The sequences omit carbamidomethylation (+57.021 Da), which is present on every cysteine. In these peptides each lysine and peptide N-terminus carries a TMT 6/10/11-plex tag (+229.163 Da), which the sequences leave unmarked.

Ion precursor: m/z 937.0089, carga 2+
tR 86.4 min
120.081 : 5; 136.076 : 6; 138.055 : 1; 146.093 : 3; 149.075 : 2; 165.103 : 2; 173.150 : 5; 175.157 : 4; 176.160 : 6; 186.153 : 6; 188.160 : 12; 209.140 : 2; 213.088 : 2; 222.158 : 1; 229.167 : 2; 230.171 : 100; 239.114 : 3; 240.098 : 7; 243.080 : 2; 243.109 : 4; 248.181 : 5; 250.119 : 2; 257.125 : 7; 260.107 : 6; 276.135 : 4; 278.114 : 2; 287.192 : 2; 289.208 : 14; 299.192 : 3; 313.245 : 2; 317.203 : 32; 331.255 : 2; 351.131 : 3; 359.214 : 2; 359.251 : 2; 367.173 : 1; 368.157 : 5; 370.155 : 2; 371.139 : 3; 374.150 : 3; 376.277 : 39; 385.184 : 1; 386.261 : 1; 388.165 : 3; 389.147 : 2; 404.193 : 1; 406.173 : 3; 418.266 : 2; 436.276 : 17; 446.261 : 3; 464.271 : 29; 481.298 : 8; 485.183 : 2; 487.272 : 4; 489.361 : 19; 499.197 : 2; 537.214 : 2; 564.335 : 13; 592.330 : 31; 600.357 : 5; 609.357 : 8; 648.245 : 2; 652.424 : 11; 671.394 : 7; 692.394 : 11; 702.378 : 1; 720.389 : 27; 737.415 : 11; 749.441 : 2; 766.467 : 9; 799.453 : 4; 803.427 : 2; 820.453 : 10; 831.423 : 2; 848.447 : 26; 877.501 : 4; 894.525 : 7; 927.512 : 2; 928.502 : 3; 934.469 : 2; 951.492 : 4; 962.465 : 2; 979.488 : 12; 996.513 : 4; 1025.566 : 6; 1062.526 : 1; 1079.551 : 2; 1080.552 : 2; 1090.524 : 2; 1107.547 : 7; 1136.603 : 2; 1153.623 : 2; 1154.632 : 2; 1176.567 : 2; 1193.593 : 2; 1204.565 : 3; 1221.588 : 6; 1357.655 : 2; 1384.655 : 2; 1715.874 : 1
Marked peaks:
y1 +K: 376.277
y2 +L: 489.361
y3 +Y: 652.424
y4 +N: 766.467
y5 +Q: 894.525
y6 +M: 1025.566
y7 +Q: 1153.623
b1 +S: 317.203
b2 +F: 464.271
b3 +Q: 592.330
b4 +Q: 720.389
b5 +Q: 848.447
b6 +M: 979.488
b7 +Q: 1107.547
b8 +N: 1221.588
b9 +Y: 1384.655
y1-NH3: 359.251
y4-NH3: 749.441
y5-NH3: 877.501
y7-NH3: 1136.603
b2-H2O: 446.261
b4-H2O: 702.378
b5-NH3: 831.423
b6-NH3: 962.465
b7-NH3: 1090.524
b8-NH3: 1204.565
a1: 289.208
a2: 436.276
a3: 564.335
a4: 692.394
a5: 820.453
a6: 951.492
a7: 1079.551
a8: 1193.593
precursor-NH3^2: 928.502
internal QN: 243.109
internal NY-CO: 250.119
internal QQ: 257.125
internal QM: 260.107
internal FQ: 276.135
internal NY: 278.114
internal MQN: 374.150
internal QQQ: 385.184
internal QQM: 388.165
internal FQQ: 404.193
internal QNY: 406.173
internal MQNY: 537.214
imm F: 120.081
imm Y: 136.076
whole tag: 230.171
a7+i: 1080.552
y7+i: 1154.632
Best candidate: SFQQQMQNYLK (very high)
Molecular formula: C78[13C]8H135N19[15N]2O23S
Share of listed intensity explained: 76%
Measured neutral mass: 1872.003 Da

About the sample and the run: Species: Mus musculus. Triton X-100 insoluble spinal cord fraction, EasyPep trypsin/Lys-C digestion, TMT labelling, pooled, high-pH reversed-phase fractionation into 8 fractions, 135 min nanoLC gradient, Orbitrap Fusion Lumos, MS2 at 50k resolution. The sample: material: spinal cord, Triton X-100 insoluble fraction; extract: 0.5% Triton X-100 insoluble fraction. Proteins were cut into peptides with trypsin. Measurements were performed with Orbitrap Fusion Lumos as the instrument.